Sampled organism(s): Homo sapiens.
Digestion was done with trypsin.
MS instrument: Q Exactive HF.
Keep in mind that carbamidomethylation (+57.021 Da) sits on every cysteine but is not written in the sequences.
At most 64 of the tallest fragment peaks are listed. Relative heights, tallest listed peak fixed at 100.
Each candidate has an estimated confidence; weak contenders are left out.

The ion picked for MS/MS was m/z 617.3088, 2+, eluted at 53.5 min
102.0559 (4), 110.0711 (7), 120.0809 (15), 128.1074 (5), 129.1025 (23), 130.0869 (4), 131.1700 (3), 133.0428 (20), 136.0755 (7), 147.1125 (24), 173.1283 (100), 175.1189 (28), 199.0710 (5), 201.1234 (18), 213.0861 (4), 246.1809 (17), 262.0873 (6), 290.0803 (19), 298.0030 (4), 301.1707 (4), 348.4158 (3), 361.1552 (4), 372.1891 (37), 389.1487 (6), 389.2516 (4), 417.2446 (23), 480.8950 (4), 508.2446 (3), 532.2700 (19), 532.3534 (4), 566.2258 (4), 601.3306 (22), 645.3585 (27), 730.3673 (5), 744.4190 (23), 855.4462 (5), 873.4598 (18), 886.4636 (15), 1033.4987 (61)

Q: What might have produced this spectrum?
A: SICEVLDLER - 0.99

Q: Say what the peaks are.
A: 102.0559 is immonium E; 133.0428 is immonium C(cam); 173.1283 is a2; 175.1189 is y1; 201.1234 is b2; 262.0873 is internal CE-CO; 290.0803 is internal CE; 361.1552 is b3; 389.1487 is internal CEV; 417.2446 is y3; 508.2446 is y8-H2O++; 532.2700 is y4; 645.3585 is y5; 744.4190 is y6; 855.4462 is y7-H2O; 873.4598 is y7; 1033.4987 is y8

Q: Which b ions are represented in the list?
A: b2 and b3.

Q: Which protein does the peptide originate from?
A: Protein DEK (DEK, P35659), residues 159 to 168.

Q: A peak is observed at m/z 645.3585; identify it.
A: The peak at m/z 645.3585 is assigned to y5, which represents the last 5 residues (LDLER), charge 1+.